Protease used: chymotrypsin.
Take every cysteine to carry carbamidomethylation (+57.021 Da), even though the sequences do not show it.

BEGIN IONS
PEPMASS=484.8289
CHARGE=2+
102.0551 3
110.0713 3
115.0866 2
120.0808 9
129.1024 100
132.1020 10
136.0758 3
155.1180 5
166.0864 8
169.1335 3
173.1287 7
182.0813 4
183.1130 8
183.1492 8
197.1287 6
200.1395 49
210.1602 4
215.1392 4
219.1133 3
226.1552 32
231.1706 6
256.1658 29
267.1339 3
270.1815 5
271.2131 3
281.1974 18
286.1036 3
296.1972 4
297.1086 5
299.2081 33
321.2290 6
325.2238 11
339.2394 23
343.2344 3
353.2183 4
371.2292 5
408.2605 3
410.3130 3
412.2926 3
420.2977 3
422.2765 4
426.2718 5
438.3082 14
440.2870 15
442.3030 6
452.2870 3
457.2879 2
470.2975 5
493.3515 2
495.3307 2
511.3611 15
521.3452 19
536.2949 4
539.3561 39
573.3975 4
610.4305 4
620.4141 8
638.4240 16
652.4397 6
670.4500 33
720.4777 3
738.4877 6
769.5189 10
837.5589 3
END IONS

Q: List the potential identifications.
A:
  AKVPKITVL - 99%

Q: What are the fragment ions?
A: 200.1395 -> b2, 539.3561 -> int PKITV, 299.2081 -> b3, 670.4500 -> y6, 339.2394 -> int PKI, 281.1974 -> b3-H2O, 440.2870 -> int PKIT, 438.3082 -> int VPKI, 325.2238 -> int KVP, 769.5189 -> y7, 132.1020 -> y1, 183.1130 -> b2-NH3, 620.4141 -> b6-NH3, 738.4877 -> b7, 231.1706 -> y2, 442.3030 -> int KITV, 652.4397 -> y6-H2O, 573.3975 -> y5, 837.5589 -> b8, 720.4777 -> b7-H2O, 271.2131 -> a3, 343.2344 -> int KIT

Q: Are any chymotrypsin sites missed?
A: Count: 0.

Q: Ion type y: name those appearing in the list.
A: y1, y2, y5, y6 and y7.

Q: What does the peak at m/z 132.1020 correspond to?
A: m/z 132.1020 is y1: the last residue (L), charge 1+.

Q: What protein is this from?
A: Probable methylcrotonoyl-CoA carboxylase beta chain, mitochondrial (mccc-2, P34385), residues 477 to 485.